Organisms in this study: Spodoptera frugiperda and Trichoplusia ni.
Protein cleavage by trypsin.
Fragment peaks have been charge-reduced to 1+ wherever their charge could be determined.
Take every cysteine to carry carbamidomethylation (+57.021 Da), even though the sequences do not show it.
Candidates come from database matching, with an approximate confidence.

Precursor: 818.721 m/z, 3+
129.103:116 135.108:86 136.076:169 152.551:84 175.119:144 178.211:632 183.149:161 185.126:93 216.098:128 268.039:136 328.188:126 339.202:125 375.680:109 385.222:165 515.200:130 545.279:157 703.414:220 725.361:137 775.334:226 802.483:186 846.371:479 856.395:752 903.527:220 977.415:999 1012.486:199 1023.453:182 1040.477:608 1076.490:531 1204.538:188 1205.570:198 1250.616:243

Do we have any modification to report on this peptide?
Nope.

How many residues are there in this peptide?
The peptide has 21 residues.

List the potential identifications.
RLDPDQMPSPIQVMADDQQNR (prob. 0.99)

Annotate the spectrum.
175.119 (y1), 339.202 (internal PIQ), 385.222 (b3), 545.279 (y4), 725.361 (b6), 775.334 (y6), 846.371 (y7), 856.395 (b7), 977.415 (y8), 1012.486 (a9), 1023.453 (b9-NH3), 1040.477 (b9), 1076.490 (y9), 1204.538 (y10), 1250.616 (b11)

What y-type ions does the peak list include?
y1, y4, y6, y7, y8, y9 and y10.